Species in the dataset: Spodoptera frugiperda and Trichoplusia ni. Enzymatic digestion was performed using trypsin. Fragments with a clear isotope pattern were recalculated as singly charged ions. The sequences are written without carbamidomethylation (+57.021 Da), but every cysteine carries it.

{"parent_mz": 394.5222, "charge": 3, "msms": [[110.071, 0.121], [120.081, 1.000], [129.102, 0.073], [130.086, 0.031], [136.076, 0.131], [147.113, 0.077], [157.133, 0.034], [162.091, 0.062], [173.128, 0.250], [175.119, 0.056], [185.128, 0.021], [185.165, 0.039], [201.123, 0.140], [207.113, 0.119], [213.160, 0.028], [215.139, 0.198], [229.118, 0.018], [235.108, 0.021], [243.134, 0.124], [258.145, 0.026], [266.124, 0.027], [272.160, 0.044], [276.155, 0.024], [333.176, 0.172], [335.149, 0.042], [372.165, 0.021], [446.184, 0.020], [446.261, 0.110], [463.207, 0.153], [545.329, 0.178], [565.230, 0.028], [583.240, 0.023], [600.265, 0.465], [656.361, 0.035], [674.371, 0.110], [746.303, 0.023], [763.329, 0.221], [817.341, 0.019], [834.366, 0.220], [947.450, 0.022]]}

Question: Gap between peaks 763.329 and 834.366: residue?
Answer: The match is alanine (A): gap 71.037, residue mass 71.037.

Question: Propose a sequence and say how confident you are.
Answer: FSLAYHQCR
Probability: 99%
Alternative assignments: n/a

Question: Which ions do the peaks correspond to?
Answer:
y1: 175.119
y2: 335.149
y3: 463.207
y4: 600.265
y5: 763.329
y6: 834.366
y7: 947.450
b2: 235.108
y3-17: 446.184
y4-17: 583.240
y5-17: 746.303
y6-17: 817.341
a2: 207.113
internal-LA-28: 157.133
internal-SL-28: 173.128
internal-LA: 185.128
internal-SL: 201.123
internal-HQ: 266.124
internal-SLA: 272.160
internal-AYH: 372.165
imm(H): 110.071
imm(F): 120.081
imm(Y): 136.076

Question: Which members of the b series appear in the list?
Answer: b2.

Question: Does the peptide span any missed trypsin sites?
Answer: None were missed.

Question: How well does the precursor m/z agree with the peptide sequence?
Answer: Using the theoretical m/z of 394.5222, one obtains an error of 0.0 ppm.

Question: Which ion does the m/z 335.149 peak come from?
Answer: It is y2 at m/z 335.149: the last 2 residues (CR), charge 1+.